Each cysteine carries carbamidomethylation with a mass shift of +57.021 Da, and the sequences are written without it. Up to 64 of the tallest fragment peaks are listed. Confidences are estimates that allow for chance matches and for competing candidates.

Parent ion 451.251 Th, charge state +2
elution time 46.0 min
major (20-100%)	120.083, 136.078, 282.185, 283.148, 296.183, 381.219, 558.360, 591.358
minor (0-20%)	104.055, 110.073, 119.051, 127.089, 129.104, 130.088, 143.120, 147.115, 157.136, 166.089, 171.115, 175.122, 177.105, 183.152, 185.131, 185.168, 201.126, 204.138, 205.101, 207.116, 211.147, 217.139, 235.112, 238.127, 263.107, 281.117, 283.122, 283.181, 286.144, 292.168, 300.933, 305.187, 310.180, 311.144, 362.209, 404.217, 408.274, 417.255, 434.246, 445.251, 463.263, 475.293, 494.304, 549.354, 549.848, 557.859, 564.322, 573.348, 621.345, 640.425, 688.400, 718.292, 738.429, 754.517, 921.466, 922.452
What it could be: {"YFPLAYK": "near certain"}
Modifications: none
Calculated monoisotopic mass: 900.4745 Da
Intensity explained: 73%
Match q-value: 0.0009
Precursor neutral mass: 900.487 Da
Order not shown by the fragments: none
Peak identities: 120.083 = imm F; 129.104 = y1-H2O+; 130.088 = y1-NH3+; 136.078 = imm Y; 147.115 = y1+; 157.136 = internal-LA-CO; 183.152 = internal-PL-CO; 185.131 = internal-LA; 207.116 = internal-AY-CO; 211.147 = internal-PL; 235.112 = internal-AY; 282.185 = internal-PLA; 283.148 = a2+; 292.168 = y2-H2O+; 296.183 = y5++; 310.180 = y2+; 311.144 = b2+; 381.219 = y3+; 445.251 = internal-PLAY; 494.304 = y4+; 591.358 = y5+; 738.429 = y6+

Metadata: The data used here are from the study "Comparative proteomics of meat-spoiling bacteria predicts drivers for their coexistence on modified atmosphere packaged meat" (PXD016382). Recorded for this sample: material: bacterial cells; medium: meat simulation medium; time: exponential growth phase. The digestion used trypsin. Fragmentation by HCD; spectra measured on Q Exactive HF-X.